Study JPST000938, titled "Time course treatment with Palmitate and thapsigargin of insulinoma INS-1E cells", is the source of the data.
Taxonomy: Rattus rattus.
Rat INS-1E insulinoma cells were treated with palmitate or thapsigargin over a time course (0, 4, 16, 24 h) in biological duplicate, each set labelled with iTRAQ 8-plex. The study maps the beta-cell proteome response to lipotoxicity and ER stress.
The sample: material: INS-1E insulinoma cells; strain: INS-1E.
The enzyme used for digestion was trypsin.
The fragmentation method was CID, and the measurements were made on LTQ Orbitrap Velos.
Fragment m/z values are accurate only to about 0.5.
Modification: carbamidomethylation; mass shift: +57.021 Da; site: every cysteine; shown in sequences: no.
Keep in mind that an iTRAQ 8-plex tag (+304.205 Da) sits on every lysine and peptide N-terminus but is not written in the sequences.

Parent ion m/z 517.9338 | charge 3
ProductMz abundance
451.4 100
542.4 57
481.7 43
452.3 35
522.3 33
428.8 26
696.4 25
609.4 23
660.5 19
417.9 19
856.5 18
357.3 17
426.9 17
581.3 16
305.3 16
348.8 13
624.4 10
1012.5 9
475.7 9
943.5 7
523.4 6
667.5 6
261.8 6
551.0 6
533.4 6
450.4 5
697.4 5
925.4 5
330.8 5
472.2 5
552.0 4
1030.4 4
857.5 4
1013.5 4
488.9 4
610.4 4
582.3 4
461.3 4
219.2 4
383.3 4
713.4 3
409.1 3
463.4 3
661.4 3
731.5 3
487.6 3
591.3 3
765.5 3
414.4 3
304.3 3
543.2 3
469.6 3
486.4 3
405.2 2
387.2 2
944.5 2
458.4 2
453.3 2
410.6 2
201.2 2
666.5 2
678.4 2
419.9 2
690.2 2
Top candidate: FEDCSSAK (0.99)
Formula: C52[13C]14H106N16[15N]2O22S | Precursor error: -4.1 ppm | Intensity explained: 47% | Bonds covered: 5 of 7 | Precursor neutral mass: 1550.780 Da | Order not fixed by the main ion series: F1-E2, D3-C4
Fragment assignments: y3++ = 305.3; y4++ = 348.8; b4++ or y5++ = 428.8; y1 = 451.4; y6++ = 486.4; y2 = 522.3; y2 isotope = 523.4; b2 = 581.3; b2 isotope = 582.3; y3 = 609.4; y3 isotope = 610.4; y4 or b3 = 696.4; y5 or b4 = 856.5; b5-H2O = 925.4; b5 = 943.5; b5 isotope = 944.5; b6-H2O = 1012.5; b6-H2O isotope = 1013.5; b6 = 1030.4